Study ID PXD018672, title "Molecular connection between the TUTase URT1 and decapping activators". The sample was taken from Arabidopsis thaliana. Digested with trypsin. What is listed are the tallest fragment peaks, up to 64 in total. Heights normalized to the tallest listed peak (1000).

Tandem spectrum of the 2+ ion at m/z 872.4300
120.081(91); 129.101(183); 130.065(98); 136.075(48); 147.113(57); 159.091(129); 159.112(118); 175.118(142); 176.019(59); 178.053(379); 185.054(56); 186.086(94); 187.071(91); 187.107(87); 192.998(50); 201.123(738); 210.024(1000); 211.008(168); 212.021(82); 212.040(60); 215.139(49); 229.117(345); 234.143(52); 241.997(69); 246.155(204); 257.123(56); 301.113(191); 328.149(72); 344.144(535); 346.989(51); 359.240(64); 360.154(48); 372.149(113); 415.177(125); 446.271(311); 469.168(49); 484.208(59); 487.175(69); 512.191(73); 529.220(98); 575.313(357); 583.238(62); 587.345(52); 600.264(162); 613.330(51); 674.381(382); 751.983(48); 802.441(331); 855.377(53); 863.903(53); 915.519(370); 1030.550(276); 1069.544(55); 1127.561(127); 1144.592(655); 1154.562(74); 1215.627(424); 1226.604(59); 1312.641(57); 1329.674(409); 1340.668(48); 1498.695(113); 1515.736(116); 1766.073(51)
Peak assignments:
mz,ion
175.12,y1 +R
246.16,y2 +A
359.24,y3 +L
446.27,y4 +S
575.31,y5 +E
674.38,y6 +V
802.44,y7 +Q
915.52,y8 +L
1030.55,y9 +D
1144.59,y10 +N
1215.63,y11 +A
1329.67,y12 +N
1515.74,y14 +DA
229.12,b2 +DI
344.14,b3 +D
415.18,b4 +A
529.22,b5 +N
600.26,b6 +A
1498.70,b14
1127.56,y10-NH3
1312.64,y12-NH3
512.19,b5-NH3
583.24,b6-NH3
201.12,a2
186.09,internal-AN
187.07,internal-DA
257.12,internal-ANA
301.11,internal-DAN
372.15,internal-DANA
Ranking:
  DIDANANDLQVESLAR (99%)
Molecular formula: C71H118N22O29
Calculated mass: 1742.8435 Da
Backbone bonds with an ion: 14 of 15
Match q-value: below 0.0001
Observed mass: 1742.845 Da
Order not fixed by the main ion series: D1-I2